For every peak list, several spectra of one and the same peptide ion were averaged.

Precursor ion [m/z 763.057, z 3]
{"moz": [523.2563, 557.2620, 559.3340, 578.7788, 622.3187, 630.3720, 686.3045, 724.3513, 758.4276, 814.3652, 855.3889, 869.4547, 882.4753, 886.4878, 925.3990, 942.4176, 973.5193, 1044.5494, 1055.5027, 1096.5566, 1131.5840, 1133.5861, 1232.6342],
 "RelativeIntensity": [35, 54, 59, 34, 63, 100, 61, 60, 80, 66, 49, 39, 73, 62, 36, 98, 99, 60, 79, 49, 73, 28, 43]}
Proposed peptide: LQEWEQQLTSASQQAEALVK (confidence 99%)
Modifications: none
Theoretical neutral mass: 2286.1492 Da
Share of listed intensity explained: 72%
Bond coverage: 12 of 19
Order not fixed by the main ion series: L1-W4, E16-K20
Fragment annotation: {"y(5)+": 559.3340, "y(6)+": 630.3720, "y(7)+": 758.4276, "y(8)+": 886.4878, "y(9)+": 973.5193, "y(10)+": 1044.5494, "y(11)+": 1131.5840, "y(12)+": 1232.6342, "b(4)+": 557.2620, "b(5)+": 686.3045, "b(6)+": 814.3652, "b(7)+": 942.4176, "b(8)+": 1055.5027, "y(8)-NH3+": 869.4547, "b(7)-NH3+": 925.3990}

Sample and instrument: Derived from Zea mays. How were the ions fragmented? By CID.